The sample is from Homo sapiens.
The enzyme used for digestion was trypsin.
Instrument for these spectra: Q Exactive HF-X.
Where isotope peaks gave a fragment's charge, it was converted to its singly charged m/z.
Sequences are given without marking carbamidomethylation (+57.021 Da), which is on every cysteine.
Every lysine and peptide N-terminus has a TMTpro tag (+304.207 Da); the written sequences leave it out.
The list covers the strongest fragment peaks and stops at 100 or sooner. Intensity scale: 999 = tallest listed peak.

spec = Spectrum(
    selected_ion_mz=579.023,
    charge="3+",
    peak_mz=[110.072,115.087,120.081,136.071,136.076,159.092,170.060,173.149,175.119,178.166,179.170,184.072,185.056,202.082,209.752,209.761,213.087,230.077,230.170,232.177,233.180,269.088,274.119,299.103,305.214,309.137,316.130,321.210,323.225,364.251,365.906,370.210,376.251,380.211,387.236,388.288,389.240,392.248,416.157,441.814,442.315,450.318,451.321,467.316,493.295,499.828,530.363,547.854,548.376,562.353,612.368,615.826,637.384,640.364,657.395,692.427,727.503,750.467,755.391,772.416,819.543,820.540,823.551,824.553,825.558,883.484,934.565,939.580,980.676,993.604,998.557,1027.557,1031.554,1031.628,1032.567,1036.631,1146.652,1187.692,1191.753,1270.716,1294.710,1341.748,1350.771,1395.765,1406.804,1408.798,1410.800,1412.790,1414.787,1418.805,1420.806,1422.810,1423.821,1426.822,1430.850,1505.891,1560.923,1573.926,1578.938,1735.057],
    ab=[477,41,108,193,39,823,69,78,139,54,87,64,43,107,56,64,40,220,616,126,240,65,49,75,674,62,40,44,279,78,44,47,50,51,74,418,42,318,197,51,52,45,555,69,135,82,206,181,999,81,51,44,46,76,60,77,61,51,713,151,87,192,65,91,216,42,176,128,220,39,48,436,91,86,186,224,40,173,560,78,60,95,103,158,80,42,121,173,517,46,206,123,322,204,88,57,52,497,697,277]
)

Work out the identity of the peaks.
120.081 (imm(F)); 305.214 (tag ion); 364.251 (a1); 365.906 (y4 3+); 392.248 (b1); 451.321 (y1); 493.295 (b2); 530.363 (y2-H2O); 548.376 (y2); 612.368 (a3); 640.364 (b3); 755.391 (b4); 980.676 (y3); 1187.692 (b5); 1735.057 (precursor)

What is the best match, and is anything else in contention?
{"STFDKPK": "very strong, 99%"}